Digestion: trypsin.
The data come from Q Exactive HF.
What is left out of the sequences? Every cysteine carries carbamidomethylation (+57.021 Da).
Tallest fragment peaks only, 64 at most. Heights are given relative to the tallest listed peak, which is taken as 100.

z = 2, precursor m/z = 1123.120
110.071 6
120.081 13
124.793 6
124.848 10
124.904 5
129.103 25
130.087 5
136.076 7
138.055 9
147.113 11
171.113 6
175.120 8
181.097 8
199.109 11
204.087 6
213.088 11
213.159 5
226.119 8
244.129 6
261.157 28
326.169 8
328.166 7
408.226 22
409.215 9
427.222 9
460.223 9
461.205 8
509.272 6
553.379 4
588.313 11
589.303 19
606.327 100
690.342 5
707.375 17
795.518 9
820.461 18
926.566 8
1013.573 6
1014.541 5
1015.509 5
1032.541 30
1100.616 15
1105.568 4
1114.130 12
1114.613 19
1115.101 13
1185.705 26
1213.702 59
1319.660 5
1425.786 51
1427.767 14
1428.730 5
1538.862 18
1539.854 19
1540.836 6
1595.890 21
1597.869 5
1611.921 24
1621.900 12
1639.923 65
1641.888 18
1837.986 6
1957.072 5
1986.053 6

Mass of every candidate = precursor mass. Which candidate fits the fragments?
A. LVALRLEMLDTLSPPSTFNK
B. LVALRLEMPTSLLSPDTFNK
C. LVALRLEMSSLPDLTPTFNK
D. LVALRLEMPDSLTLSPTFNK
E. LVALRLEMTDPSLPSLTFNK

The answer is LVALRLEMSSLPDLTPTFNK, option C.

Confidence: confident
Ion assignments:
120.08	immonium F
129.10	y1-H2O
130.09	y1-NH3
147.11	y1
171.11	internal VA
181.10	internal TP-H2O
199.11	internal TP
213.09	internal PD
213.16	b2
244.13	y2-NH3
261.16	y2
408.23	y3
427.22	internal PDLT
460.22	internal PTFN
461.21	internal LEMS
509.27	y4
553.38	b5
588.31	y5-H2O
589.30	y5-NH3
606.33	y5
690.34	y6-NH3
707.38	y6
795.52	b7
820.46	y7
926.57	b8
1013.57	b9
1014.54	y9-H2O
1015.51	y9-NH3
1032.54	y9
1100.62	b10
1114.13	p-H2O 2+
1114.61	p-NH3 2+
1185.71	a11
1213.70	b11
1425.79	b13
1538.86	b14
1539.85	b14 iso1
1611.92	a15
1621.90	b15-H2O
1639.92	b15
1837.99	b17